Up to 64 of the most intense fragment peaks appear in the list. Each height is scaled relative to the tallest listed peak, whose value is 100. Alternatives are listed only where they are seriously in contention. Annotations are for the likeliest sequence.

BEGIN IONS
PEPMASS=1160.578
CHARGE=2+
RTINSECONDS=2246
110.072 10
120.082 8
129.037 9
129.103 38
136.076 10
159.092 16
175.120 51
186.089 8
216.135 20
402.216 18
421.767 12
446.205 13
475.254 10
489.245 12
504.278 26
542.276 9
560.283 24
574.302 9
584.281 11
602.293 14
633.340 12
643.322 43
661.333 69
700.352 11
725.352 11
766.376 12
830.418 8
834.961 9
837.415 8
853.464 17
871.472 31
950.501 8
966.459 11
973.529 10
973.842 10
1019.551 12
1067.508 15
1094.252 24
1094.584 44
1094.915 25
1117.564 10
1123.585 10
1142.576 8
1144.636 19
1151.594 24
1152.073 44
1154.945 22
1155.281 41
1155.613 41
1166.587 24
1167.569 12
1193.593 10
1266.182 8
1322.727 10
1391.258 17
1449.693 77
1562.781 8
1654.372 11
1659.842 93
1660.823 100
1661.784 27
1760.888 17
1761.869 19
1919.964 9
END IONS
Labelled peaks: {"175.12": "y1", "504.28": "y4", "766.38": "y6", "966.46": "y8", "1067.51": "y9", "1166.59": "y10", "1449.69": "y13", "725.35": "y13^2", "1562.78": "y14", "1659.84": "y15", "830.42": "y15^2", "1760.89": "y16", "216.14": "b2", "402.22": "b3", "489.25": "b4", "560.28": "b5", "661.33": "b6", "871.47": "b8", "542.28": "b5-H2O", "643.32": "b6-H2O", "853.46": "b8-H2O", "633.34": "a6", "1152.07": "precursor-NH3^2", "446.21": "int WSAT", "120.08": "immonium F", "159.09": "immonium W"}
Possible identities:
- SKWSATPLPADVTAEFDTLDR - 99%
PTMs: none; Elemental formula: C103H158N26O35; Share of listed intensity explained: 50%; Neutral mass: 2319.141 Da; Residues the ladder does not order: S1-K2, P9-D11, A14-E15, F16-D17, T18-D20
Looks chimeric with: LSPAGHHHIQDLHAAGGIPAVMAELDRIGLIDR (3+, m/z 1160.96): b7 700.35, b8 837.42, b9 950.50, b11 1193.59

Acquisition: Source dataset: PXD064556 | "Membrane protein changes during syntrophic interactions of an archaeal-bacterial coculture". The study's record names Nitratidesulfovibrio vulgaris str. Hildenborough and Methanococcus maripaludis S2. The sample: material: whole cells; medium: CCMA medium, anaerobic, 37 °C; time: stationary phase. Cleavage enzyme: trypsin. Note that the data were acquired on Orbitrap Exploris 480 with HCD fragmentation.